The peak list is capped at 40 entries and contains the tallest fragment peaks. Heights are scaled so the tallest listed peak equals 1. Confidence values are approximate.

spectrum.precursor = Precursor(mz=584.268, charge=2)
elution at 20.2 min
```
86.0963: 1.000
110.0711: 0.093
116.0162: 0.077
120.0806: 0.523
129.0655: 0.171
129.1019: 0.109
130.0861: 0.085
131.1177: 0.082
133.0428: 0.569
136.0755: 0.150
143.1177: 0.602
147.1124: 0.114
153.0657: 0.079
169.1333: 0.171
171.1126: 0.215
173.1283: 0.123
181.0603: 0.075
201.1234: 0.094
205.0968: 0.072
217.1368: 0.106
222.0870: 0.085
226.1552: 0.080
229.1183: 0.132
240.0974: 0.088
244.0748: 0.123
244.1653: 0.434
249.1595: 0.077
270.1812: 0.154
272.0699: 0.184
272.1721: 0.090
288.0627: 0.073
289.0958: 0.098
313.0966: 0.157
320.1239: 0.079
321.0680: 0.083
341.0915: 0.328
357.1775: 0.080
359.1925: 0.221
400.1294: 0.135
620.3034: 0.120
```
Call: FGDEVFNDPK (secure, 99%)
PTMs: none
Taxon: Homo sapiens
Cleavage: one end was not made by the enzyme
Peak assignments: F immonium 120.08, y1-H2O+ 129.10, y1-NH3+ 130.09, y1+ 147.11, b2+ 205.10, y2-H2O+ 226.16, y2+ 244.17, b3+ 320.12, y3+ 359.19, y5+ 620.30

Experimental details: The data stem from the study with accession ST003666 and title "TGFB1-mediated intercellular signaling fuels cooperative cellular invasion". Biological source: Homo sapiens. Recorded for this sample: material: conditioned medium; strain: follower subpopulation. For digestion, trypsin was used. Spectra were acquired by HCD fragmentation; the instrument was Thermo Orbitrap Fusion Lumos Tribrid.